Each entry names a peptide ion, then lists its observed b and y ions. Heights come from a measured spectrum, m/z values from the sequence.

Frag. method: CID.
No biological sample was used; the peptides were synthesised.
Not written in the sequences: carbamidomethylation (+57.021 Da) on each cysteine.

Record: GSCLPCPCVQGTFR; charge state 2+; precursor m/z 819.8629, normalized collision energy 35
305.091; 7 "b3"
322.187; 1 "y2"
418.175; 8 "b4"
423.235; 1 "y3"
434.211; 1 "y7^2"
480.257; 8 "y4"
482.737; 1 "y8^2"
515.228; 1 "b5"
562.752; 1 "y9^2"
608.315; 9 "y5"
611.279; 48 "y10^2"
667.821; 10 "y11^2"
675.259; 13 "b6"
707.383; 2 "y6"
747.836; 5 "y12^2"
772.312; 1 "b7"
791.352; 1 "y13^2"
867.414; 1 "y7"
932.342; 1 "b8"
964.467; 42 "y8"
1031.411; 6 "b9"
1124.498; 6 "y9"
1159.469; 5 "b10"
1216.491; 1 "b11"
1221.550; 100 "y10"
1317.538; 1 "b12"
1334.634; 3 "y11"
1464.607; 2 "b13"
1494.665; 1 "y12"

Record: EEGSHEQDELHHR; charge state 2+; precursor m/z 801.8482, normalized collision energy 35
312.178; 35 "y2"
449.237; 33 "y3"
540.205; 12 "b5"
562.321; 33 "y4"
600.779; 31 "y9^2"
644.295; 4 "y10^2"
669.247; 24 "b6"
672.806; 100 "y11^2"
691.363; 76 "y5"
714.792; 3 "b12^2"
737.327; 23 "y12^2"
797.306; 1 "b7"
806.390; 9 "y6"
912.333; 38 "b8"
934.449; 39 "y7"
1041.376; 17 "b9"
1063.492; 45 "y8"
1154.460; 19 "b10"
1200.550; 4 "y9"
1291.519; 17 "b11"
1428.578; 13 "b12"

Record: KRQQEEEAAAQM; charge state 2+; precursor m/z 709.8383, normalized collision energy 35
278.117; 5 "y2"
285.203; 2 "b2"
349.154; 3 "y3"
400.206; 2 "b6^2"
413.262; 4 "b3"
420.191; 9 "y4"
464.728; 2 "b7^2"
491.228; 4 "y5"
500.246; 4 "b8^2"
535.765; 12 "b9^2"
541.320; 7 "b4"
571.283; 18 "b10^2"
620.271; 1 "y6"
635.313; 100 "b11^2"
670.363; 6 "b5"
749.313; 4 "y7"
799.406; 13 "b6"
878.356; 3 "y8"
928.448; 20 "b7"
999.485; 22 "b8"
1006.415; 11 "y9"
1070.522; 27 "b9"
1134.473; 1 "y10"
1141.560; 45 "b10"
1269.618; 1 "b11"